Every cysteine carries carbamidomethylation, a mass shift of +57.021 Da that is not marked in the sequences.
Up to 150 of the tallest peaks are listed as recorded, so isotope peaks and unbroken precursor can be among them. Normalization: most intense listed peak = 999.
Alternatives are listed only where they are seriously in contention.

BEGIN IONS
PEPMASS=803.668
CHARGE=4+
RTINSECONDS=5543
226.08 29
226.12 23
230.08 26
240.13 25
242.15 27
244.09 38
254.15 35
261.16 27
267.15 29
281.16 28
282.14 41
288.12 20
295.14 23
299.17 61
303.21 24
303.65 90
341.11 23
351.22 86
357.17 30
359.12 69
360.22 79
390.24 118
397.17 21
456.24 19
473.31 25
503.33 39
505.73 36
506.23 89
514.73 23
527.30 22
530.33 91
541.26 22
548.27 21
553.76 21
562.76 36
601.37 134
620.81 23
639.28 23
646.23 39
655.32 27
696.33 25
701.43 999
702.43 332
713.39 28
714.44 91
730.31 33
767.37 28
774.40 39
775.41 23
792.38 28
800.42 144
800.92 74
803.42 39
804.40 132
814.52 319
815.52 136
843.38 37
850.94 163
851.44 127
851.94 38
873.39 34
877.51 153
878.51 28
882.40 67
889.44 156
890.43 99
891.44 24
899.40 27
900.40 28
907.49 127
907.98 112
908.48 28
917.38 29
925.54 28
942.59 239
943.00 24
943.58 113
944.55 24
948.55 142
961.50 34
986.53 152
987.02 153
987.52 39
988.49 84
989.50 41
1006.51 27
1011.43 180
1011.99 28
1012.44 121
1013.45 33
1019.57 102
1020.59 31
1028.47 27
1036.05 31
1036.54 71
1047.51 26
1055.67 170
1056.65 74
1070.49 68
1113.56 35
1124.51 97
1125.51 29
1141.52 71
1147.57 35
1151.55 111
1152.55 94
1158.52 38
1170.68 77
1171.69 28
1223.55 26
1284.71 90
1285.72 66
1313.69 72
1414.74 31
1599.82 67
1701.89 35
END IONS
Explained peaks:
303.21 y2 +KR
390.24 y3 +S
503.33 y4 +L
701.43 y6 +PT
351.22 y6²⁺
814.52 y7 +L
942.59 y8 +Q
1055.67 y9 +L
1170.68 y10 +D
1284.71 y11 +N
1599.82 y14 +GEE
800.42 y14²⁺
850.94 y15²⁺ +T
907.49 y16²⁺ +L
943.00 y17²⁺ +A
986.53 y18²⁺ +S
1036.05 y19²⁺ +V
299.17 b3 +QAV
899.40 b8
1028.47 b9 +E
514.73 b9²⁺
620.81 b11²⁺ +IV
925.54 y8-NH3
281.16 b3-H2O
282.14 b3-NH3
397.17 b4-NH3
639.28 b6-H2O
767.37 b7-H2O
882.40 b8-NH3
1011.43 b9-NH3
505.73 b9-H2O²⁺
506.23 b9-NH3²⁺
1124.51 b10-NH3
562.76 b10-NH3²⁺
655.32 b12-H2O²⁺
1070.49 b20-NH3²⁺
226.08 EN-H2O internal
230.08 ND internal
242.15 LQ internal
244.09 EN internal
288.12 TGE internal
341.11 DEN-H2O internal
357.17 NEI internal
359.12 DEN internal
456.24 NEIV internal
702.43 y6 isotope
815.52 y7 isotope
851.44 y15²⁺ isotope
851.94 y15²⁺ 2nd isotope
1012.44 b9-NH3 isotope
1013.45 b9-NH3 2nd isotope
1125.51 b10-NH3 isotope
1171.69 y10 isotope
1285.72 y11 isotope
Interpretation: QAVDENKNEIVSALTGEENDLQLPTLSKR
Match probability: 0.50
Runners-up: QAVDENKNELVSALTGEENDLQLPTLSKR (0.50)
Measured neutral mass: 3210.643 Da

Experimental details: The sample was taken from Streptococcus mutans serotype C. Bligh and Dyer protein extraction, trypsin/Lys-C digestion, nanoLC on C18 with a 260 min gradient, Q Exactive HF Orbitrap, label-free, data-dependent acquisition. Conditions of this sample: material: cytoplasmic membrane; medium: Terleckyj defined medium; genotype: srtA deletion. Enzymatic digestion was performed using trypsin. Spectrometer: Q Exactive HF.